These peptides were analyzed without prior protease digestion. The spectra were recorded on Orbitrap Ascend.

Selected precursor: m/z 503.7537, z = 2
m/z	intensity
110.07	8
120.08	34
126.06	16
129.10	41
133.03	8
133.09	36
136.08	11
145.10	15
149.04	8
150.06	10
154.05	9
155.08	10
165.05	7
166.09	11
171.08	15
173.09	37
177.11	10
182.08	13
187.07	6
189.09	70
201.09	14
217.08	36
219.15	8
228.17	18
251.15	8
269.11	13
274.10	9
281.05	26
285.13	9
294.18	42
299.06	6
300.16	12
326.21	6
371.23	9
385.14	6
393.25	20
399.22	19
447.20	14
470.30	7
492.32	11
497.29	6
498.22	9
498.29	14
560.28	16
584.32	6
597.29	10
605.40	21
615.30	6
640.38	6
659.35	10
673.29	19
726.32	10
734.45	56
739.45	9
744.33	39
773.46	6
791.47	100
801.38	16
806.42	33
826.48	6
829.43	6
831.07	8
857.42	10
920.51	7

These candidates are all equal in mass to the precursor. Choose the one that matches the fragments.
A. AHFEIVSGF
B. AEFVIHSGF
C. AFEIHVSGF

The answer is B.

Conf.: very strong, 99%
What each peak is:
166.09 → y1
447.20 → y4
560.28 → y5
659.35 → y6
806.42 → y7
201.09 → b2
173.09 → a2
110.07 → Imm-H
120.08 → Imm-F
Further peaks fit a co-eluting peptide: SEGELVVKF, 2+, precursor 504.27. Ions: b2 217.08, b3 274.10, y2 294.18, y3 393.25, y4 492.32, y5 605.40, b6 615.30, y6 734.45, y7 791.47, y8 920.51